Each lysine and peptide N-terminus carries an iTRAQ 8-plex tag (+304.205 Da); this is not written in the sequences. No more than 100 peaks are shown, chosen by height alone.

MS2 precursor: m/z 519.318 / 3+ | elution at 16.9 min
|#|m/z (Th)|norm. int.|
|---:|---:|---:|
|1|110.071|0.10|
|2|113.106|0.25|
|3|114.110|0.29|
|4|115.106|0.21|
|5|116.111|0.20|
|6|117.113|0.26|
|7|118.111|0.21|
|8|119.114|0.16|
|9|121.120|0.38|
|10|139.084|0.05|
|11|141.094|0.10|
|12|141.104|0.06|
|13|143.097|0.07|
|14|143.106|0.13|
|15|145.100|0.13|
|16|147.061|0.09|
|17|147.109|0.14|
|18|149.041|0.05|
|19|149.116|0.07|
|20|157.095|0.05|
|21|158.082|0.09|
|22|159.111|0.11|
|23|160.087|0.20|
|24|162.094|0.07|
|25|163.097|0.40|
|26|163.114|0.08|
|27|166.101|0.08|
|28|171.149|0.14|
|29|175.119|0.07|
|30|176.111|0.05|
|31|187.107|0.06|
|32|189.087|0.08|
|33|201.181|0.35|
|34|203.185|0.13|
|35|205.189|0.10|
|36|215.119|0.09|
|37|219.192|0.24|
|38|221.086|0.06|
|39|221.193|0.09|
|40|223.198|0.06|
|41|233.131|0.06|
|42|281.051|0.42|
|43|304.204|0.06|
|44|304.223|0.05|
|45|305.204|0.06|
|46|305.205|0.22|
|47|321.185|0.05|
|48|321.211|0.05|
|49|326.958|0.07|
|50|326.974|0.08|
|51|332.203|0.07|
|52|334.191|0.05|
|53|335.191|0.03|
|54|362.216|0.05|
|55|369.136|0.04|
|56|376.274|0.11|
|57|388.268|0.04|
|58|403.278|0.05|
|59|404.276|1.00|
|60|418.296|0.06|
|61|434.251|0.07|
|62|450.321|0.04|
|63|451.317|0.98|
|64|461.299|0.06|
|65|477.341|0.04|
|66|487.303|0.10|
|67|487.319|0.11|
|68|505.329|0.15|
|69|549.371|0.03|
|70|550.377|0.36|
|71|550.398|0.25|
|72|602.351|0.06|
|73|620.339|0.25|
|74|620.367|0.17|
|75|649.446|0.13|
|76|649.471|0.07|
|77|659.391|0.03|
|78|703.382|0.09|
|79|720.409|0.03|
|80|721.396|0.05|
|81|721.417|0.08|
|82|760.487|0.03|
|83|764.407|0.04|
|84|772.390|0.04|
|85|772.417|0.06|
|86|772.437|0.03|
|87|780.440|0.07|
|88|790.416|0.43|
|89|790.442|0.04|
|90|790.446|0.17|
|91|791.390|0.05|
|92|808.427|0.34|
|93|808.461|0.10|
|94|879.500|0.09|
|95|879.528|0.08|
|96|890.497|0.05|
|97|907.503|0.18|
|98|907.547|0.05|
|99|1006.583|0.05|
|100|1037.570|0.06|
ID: VTDTSVVVK (very high)
Modified residues: only the fixed ones
Source protein: S-layer protein (TEU_07190, A0A097QUH3)
Protein's organism: Thermococcus eurythermalis
Order not fixed by the main ion series: none
Marked peaks:
mz,ion
113.106,reporter ion
114.110,reporter ion
115.106,reporter ion
116.111,reporter ion
117.113,reporter ion
118.111,reporter ion
119.114,reporter ion
121.120,reporter ion
404.276,b1
451.317,y1
477.341,a2
487.319,b2-H2O
505.329,b2
550.377,y2
602.351,b3-H2O
620.367,b3
649.446,y3
703.382,b4-H2O
721.396,b4
780.440,a5
790.416,b5-H2O
808.427,b5
879.500,a6
907.503,b6
1006.583,b7

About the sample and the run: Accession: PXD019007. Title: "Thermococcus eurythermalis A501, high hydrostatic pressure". The sample analysed here came from Thermococcus eurythermalis. Recorded for this sample: strain: A501; material: cells; medium: Thermococcales rich medium; genome: CP008887-CP008888. Enzyme: trypsin. Instrument used: TripleTOF 5600.